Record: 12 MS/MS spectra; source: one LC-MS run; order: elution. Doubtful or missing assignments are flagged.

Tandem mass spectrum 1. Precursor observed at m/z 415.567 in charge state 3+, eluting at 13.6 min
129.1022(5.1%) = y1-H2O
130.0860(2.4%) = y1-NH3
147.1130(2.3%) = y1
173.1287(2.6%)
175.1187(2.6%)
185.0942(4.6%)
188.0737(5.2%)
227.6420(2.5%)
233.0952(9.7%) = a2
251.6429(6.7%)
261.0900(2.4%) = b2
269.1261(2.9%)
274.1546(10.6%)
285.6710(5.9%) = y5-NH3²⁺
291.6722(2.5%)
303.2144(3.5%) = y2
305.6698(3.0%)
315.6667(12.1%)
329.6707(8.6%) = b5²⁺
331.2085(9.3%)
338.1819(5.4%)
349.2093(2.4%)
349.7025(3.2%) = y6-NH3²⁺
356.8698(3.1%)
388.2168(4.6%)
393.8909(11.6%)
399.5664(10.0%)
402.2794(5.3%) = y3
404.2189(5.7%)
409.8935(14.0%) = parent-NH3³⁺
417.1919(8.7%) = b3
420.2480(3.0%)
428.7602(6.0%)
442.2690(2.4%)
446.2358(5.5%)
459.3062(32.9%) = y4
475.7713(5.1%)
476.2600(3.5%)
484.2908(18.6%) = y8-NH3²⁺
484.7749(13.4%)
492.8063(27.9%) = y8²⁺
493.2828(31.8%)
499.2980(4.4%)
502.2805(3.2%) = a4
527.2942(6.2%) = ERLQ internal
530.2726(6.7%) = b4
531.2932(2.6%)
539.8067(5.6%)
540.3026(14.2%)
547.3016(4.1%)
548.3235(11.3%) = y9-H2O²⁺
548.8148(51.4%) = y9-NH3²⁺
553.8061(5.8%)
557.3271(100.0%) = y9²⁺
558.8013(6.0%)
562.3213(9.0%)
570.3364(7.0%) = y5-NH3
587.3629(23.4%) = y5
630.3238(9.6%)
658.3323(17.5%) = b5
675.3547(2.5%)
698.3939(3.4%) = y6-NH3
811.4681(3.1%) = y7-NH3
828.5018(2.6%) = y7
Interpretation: MERLQQGVRK - very high
Share of listed intensity explained: 62%

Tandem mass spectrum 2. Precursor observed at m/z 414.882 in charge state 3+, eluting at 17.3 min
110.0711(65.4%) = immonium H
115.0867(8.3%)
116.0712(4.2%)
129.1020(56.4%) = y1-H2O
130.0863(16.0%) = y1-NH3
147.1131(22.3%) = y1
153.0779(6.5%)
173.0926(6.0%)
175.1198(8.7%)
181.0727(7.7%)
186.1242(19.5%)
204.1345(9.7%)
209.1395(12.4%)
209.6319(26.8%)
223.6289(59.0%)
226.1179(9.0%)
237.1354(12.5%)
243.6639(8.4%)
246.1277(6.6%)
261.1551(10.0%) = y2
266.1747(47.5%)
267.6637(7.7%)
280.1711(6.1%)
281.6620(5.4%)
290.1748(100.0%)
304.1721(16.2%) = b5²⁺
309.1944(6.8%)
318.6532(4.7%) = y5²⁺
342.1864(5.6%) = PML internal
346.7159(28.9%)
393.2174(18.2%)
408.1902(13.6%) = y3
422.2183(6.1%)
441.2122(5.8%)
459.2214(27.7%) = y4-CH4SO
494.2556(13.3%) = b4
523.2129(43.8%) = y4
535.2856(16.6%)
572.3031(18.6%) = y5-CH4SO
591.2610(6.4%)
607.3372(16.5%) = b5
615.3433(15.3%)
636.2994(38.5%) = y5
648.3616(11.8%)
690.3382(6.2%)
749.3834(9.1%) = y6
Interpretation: HKPMLIDM(+15.99)NK - very high
Share of listed intensity explained: 43%

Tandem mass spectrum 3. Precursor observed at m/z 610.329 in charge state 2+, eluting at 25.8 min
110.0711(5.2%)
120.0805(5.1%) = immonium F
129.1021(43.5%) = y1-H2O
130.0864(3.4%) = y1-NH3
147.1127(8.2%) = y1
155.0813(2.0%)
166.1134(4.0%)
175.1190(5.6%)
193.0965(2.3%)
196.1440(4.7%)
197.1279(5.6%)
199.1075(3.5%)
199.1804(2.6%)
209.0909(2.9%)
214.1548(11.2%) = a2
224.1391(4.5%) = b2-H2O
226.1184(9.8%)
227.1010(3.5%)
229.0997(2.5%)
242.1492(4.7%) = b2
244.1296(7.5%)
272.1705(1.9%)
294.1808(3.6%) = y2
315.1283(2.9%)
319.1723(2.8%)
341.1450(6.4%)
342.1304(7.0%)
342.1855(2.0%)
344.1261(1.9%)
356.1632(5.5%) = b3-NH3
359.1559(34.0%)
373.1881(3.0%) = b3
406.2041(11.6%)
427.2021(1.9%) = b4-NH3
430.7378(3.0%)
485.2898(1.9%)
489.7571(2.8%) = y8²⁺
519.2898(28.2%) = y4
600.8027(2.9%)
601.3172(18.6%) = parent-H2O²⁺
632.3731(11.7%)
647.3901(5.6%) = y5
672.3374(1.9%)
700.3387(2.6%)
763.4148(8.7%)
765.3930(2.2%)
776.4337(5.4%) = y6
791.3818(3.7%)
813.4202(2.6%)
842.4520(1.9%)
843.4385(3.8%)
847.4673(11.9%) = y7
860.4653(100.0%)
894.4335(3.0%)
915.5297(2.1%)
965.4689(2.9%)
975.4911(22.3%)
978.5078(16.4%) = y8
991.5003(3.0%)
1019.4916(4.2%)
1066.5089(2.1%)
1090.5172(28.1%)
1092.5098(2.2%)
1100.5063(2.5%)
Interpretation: QLMAEKPQFK - very high
Share of listed intensity explained: 34%
Likely co-fragmented peptide: KDDPMLLSSGR, 2+, precursor 609.81. Ions: y1 = 175.1190, b2 = 244.1296, y3 = 319.1723, b3 = 359.1559, y4 = 406.2041, y6 = 632.3731, y7 = 763.4148, b7 = 813.4202, y8 = 860.4653, y9 = 975.4911, y10 = 1090.5172

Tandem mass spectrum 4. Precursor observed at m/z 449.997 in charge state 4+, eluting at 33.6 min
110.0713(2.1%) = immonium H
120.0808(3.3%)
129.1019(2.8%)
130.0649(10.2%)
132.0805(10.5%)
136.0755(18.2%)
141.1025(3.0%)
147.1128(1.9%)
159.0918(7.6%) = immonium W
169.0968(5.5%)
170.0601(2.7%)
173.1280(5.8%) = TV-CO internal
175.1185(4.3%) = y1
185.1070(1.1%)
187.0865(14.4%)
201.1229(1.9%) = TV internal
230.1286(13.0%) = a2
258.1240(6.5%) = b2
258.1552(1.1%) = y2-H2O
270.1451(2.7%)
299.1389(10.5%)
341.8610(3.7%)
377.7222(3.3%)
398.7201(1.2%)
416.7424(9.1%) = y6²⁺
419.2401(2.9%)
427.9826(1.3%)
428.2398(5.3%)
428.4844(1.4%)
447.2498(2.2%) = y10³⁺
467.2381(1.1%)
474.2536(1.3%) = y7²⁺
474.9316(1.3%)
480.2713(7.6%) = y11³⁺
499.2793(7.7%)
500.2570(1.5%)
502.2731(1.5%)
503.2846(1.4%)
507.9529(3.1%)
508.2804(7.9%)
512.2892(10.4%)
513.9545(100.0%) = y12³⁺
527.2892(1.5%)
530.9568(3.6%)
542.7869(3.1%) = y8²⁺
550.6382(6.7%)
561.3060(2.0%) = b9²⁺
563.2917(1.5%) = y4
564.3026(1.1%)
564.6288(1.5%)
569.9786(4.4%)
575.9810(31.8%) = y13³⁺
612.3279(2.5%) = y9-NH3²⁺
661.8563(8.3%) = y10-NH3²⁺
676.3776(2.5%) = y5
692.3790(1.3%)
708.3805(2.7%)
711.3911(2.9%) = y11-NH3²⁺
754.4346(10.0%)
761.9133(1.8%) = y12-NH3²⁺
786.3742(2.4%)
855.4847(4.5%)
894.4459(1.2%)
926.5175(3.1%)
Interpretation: AWTVVRHDRLWTTR - very high
Share of listed intensity explained: 54%

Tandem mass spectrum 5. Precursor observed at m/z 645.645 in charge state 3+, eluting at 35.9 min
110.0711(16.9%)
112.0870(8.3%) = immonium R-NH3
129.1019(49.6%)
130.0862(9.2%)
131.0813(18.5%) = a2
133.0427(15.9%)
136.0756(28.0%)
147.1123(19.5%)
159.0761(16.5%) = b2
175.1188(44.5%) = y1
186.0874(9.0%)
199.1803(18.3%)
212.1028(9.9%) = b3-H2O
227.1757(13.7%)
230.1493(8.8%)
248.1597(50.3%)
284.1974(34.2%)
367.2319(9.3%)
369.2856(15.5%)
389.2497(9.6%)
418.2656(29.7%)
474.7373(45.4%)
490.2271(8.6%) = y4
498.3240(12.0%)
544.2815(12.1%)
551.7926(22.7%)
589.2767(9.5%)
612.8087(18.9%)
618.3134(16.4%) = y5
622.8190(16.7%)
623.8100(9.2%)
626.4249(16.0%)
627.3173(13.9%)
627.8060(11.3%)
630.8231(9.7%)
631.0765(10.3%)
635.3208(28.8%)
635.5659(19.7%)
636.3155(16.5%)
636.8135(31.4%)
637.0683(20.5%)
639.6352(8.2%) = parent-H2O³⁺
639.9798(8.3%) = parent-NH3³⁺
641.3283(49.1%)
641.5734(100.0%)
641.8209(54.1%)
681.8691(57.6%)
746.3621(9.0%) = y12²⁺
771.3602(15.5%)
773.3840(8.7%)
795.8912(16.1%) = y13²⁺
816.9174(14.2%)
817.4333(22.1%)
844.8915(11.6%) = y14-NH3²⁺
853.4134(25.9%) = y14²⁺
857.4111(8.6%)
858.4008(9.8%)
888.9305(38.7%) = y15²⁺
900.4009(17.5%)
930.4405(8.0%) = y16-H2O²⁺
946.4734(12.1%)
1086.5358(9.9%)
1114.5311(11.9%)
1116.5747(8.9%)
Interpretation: GTADVTRDLQEMKEEGR - high
Share of listed intensity explained: 19%

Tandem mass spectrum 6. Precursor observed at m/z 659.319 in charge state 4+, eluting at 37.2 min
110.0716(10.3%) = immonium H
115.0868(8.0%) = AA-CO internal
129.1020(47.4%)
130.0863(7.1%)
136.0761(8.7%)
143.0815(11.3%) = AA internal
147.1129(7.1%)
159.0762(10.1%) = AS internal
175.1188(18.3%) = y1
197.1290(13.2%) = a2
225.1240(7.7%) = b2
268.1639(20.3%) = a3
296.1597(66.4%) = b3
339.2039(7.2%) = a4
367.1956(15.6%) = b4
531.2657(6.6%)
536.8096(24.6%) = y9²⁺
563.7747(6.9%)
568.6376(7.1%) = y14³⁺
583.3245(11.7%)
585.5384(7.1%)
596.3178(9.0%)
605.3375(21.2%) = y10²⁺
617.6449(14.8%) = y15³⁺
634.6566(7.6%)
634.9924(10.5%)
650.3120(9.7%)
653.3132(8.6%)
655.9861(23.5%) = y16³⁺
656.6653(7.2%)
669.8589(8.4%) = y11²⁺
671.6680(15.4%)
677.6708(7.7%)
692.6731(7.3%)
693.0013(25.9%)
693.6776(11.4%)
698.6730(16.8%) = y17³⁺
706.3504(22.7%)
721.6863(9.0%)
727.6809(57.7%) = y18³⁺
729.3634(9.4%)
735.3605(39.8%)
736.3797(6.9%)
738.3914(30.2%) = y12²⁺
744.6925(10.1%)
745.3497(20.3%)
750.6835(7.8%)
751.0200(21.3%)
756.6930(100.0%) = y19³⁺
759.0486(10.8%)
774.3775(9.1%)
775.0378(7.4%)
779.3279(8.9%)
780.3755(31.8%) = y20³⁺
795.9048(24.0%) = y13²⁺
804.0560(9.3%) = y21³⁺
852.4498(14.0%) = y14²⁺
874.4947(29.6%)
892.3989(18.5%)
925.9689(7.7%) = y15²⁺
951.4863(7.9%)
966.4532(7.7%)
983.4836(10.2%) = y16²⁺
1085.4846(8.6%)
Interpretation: (-17.03)-QLAASSQDM(+15.99)IDHEHPESTRLTIR - very high
Share of listed intensity explained: 55%

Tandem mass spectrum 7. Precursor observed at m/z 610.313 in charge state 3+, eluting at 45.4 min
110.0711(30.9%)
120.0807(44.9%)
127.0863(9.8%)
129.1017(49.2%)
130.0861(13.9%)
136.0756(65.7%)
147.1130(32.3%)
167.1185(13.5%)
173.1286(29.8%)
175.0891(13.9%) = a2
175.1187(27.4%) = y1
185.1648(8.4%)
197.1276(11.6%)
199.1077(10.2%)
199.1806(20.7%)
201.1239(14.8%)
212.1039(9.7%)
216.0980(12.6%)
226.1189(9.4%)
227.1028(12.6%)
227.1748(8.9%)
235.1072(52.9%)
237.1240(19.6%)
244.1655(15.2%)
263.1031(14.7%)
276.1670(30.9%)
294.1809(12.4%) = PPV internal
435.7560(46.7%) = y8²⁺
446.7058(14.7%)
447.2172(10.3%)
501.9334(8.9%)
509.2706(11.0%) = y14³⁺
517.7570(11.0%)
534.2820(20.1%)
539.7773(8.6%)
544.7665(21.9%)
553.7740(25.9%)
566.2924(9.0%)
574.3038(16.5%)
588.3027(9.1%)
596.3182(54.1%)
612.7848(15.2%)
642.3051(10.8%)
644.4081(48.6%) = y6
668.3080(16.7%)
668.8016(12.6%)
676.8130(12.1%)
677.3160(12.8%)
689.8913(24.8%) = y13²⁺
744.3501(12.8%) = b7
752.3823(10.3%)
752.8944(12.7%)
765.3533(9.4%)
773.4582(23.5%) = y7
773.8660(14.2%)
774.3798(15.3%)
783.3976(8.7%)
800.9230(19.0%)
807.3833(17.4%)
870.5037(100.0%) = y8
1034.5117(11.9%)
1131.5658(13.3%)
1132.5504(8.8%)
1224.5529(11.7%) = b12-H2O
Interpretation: AMTM(+15.99)PPVSQPEGSIVLR - low; else AM(+15.99)TMPPVSQPEGSIVLR - very low
The fragments leave the site open.

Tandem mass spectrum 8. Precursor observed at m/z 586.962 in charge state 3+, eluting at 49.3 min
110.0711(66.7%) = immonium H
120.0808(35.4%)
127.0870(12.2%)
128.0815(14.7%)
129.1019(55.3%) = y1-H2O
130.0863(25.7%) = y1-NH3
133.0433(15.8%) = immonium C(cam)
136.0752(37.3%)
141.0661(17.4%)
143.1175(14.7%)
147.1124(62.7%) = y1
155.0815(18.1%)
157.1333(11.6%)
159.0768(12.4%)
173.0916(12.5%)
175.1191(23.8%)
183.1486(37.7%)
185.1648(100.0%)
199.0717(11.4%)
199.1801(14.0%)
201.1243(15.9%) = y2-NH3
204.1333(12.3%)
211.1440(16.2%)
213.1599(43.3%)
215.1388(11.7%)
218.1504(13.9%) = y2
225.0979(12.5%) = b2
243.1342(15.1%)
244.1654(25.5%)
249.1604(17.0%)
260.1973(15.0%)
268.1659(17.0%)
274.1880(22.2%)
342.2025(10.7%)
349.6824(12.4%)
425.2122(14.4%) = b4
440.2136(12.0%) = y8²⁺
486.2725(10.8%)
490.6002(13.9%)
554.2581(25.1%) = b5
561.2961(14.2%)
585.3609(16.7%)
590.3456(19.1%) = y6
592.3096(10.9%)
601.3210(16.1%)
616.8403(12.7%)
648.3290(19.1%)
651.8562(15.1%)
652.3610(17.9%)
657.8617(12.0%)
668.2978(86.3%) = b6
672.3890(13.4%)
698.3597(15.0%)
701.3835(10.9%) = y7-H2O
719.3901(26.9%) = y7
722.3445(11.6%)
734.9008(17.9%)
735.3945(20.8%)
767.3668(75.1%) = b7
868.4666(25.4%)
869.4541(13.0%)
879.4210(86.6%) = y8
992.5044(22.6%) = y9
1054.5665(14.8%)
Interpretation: HSSLENVLC(+57.02)ETSLAAK - very high
Share of listed intensity explained: 42%

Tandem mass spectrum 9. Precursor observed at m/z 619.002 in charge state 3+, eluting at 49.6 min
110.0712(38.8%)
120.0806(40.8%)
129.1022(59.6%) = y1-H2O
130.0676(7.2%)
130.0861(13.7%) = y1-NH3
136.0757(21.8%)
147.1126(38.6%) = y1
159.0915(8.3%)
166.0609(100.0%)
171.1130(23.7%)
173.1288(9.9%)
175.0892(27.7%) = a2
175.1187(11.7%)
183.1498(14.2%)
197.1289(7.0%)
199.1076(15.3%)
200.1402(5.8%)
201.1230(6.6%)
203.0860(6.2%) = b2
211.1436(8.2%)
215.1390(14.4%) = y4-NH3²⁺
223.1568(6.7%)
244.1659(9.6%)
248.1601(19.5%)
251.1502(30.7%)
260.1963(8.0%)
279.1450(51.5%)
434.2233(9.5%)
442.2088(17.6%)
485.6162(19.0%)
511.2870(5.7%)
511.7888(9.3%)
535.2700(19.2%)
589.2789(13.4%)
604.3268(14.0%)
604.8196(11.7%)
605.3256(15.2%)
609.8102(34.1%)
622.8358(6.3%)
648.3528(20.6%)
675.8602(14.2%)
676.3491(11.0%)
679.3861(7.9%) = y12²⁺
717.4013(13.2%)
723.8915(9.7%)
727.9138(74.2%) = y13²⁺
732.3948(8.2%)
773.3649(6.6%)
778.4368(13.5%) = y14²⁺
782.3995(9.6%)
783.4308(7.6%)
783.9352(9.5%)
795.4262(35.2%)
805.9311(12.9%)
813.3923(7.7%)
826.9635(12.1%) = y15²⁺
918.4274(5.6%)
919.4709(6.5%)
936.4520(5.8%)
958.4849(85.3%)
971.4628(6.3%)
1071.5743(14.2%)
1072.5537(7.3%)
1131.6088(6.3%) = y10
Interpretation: MAPTPLLDTTRPDSLVK - high
Share of listed intensity explained: 23%

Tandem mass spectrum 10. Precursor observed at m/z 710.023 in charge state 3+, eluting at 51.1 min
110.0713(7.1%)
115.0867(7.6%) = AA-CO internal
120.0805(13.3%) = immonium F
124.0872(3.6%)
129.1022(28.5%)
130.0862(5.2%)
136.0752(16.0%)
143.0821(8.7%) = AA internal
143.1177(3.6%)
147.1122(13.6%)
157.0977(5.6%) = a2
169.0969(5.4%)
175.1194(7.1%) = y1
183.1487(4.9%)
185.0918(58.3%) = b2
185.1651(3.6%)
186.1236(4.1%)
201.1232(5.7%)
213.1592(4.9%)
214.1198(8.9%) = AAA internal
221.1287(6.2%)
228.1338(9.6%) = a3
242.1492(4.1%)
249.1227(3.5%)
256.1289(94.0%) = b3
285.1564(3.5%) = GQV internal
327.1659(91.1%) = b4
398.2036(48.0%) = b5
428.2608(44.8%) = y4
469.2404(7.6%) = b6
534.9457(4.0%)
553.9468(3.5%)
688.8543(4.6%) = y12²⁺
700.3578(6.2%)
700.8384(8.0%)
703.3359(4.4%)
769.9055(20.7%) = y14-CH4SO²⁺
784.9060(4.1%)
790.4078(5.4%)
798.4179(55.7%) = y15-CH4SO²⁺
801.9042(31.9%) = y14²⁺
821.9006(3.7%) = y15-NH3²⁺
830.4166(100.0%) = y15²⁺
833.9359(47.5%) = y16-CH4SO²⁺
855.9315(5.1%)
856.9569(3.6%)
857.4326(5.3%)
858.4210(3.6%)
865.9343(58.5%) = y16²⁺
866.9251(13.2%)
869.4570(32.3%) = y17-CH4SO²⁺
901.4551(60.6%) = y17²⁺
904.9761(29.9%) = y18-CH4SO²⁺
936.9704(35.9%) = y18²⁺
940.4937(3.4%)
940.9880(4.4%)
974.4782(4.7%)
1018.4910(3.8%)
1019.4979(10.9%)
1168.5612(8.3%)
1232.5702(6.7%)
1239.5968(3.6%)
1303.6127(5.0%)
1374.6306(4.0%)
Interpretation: (+42.01)-AAAAAAGPEM(+15.99)VRGQVFDVGPR - high
Share of listed intensity explained: 79%

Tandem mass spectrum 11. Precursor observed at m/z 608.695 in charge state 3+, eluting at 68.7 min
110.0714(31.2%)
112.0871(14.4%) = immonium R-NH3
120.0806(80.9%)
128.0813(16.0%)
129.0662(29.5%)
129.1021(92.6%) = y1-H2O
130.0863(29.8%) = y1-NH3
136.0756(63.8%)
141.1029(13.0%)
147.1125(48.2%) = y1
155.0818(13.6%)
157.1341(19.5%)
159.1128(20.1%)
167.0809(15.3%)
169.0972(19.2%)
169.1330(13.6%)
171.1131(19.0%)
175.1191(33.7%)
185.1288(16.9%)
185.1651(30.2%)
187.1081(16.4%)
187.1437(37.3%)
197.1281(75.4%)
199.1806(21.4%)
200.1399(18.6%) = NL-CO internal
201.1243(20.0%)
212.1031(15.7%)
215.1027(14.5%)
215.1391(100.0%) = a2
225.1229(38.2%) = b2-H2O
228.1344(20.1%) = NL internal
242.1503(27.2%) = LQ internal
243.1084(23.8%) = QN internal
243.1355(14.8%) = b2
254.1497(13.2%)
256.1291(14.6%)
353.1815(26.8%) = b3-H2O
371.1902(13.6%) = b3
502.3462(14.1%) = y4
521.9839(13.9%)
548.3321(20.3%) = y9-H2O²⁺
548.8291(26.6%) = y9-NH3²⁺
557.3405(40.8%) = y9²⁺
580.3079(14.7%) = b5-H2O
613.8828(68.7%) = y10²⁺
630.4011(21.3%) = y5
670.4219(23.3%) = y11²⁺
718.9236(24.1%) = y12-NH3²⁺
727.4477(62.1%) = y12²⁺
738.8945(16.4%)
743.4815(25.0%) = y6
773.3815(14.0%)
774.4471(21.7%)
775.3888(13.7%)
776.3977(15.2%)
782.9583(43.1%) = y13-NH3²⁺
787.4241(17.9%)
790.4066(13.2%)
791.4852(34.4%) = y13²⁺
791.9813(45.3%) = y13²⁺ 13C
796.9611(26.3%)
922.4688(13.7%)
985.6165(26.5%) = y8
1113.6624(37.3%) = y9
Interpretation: ELQNLIQELLQARKK - very high
Share of listed intensity explained: 55%

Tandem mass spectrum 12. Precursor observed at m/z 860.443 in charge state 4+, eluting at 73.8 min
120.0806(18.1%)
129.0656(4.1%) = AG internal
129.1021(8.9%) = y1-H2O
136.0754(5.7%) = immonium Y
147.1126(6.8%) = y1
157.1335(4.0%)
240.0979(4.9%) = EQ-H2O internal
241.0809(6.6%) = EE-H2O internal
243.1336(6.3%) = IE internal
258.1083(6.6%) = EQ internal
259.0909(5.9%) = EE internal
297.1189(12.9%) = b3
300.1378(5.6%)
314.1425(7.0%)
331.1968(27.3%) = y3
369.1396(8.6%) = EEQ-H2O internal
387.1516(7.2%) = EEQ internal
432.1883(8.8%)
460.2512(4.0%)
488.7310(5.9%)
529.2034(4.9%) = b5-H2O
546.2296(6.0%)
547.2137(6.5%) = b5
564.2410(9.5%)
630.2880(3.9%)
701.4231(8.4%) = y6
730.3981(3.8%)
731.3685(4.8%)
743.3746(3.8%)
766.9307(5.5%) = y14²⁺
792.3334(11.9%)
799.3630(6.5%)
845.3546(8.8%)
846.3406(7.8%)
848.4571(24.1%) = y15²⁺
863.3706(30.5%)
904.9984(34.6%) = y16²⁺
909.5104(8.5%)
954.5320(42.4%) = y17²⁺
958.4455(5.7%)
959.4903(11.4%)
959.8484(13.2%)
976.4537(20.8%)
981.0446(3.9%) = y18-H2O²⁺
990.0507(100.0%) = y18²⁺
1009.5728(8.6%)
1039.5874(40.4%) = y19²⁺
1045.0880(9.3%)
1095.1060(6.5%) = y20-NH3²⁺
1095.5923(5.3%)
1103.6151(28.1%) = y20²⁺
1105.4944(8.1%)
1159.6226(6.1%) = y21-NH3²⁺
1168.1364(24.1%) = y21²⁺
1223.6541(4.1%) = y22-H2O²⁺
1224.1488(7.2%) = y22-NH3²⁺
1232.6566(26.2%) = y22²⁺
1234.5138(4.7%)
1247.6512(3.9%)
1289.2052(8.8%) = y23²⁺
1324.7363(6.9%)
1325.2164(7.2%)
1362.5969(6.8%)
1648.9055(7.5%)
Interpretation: (-17.03)-QGQYSPM(+15.99)AIEEQVAVIYAGVRGYLDKLEPSK - high
Share of listed intensity explained: 64%

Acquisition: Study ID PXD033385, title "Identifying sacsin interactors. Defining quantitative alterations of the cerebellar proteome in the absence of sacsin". Species in the dataset: Homo sapiens and Mus musculus. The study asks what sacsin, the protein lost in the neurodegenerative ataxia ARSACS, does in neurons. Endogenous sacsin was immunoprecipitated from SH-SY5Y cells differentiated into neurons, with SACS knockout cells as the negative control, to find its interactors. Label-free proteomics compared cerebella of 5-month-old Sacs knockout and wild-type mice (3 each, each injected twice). Mouse cerebellum lysed in 8 M urea, in-solution trypsin digestion, label-free nLC-ESI-MS/MS on Orbitrap Exploris 480; sacsin immunoprecipitation eluates from differentiated SH-SY5Y cells analysed on Q Exactive HF. Experimental condition: strain: C57BL/6; material: cerebellum; genotype: wild type; extract: whole tissue lysate (8 M urea); method: Orbitrap Exploris 480. The proteins were cleaved with trypsin. Which fragmentation method? HCD.